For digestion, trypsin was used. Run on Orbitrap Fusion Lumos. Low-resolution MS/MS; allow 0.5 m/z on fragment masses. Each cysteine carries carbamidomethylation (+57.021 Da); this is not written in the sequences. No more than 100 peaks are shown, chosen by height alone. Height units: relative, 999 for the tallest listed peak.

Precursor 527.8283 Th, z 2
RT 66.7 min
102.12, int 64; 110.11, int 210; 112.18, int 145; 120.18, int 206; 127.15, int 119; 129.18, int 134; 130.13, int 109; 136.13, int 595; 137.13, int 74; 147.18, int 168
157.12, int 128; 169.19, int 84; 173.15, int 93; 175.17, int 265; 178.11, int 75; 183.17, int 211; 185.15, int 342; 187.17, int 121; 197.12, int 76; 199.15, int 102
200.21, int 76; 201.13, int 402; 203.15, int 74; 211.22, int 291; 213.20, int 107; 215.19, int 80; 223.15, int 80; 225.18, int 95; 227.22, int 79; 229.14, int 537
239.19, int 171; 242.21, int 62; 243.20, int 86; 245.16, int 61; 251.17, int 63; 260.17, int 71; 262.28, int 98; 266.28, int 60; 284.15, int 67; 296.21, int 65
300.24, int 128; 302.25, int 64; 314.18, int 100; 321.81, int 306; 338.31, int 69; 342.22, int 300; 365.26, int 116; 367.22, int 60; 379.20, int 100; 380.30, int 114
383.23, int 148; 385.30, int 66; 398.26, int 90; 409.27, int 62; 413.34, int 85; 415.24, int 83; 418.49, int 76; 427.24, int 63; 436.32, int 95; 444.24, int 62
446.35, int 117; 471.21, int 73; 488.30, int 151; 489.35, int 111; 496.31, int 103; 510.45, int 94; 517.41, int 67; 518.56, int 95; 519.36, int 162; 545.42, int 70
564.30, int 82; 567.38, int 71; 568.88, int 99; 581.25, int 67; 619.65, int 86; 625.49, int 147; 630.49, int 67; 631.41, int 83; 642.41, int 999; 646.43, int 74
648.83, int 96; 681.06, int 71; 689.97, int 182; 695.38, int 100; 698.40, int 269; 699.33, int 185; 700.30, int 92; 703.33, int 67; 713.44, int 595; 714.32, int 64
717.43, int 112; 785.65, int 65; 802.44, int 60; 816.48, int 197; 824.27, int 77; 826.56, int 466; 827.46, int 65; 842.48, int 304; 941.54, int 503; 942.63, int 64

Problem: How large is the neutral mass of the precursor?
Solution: Neutral mass: 1053.642 Da; formula: (m/z − 1.00728) × 2.

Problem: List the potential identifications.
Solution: IDIAPVSVIK (confidence 99%)

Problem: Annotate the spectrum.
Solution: 642.41 y6, 713.44 y7, 229.14 b2, 941.54 y9, 826.56 y8, 201.13 a2, 321.81 y6++, 342.22 b3, 147.18 y1, 129.18 y1-H2O, 446.35 y4, 314.18 a3, 510.45 b5, 243.20 y2-NH3, 413.34 b4, 260.17 y2, 545.42 y5, 385.30 a4, 827.46 y8 13C, 942.63 y9 13C, 714.32 y7 13C, 242.21 y2-H2O

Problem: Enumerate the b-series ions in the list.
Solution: b2, b3, b4 and b5.

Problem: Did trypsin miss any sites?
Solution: The peptide contains none.

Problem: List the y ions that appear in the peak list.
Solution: y1, y2, y4, y5, y6, y7, y8 and y9.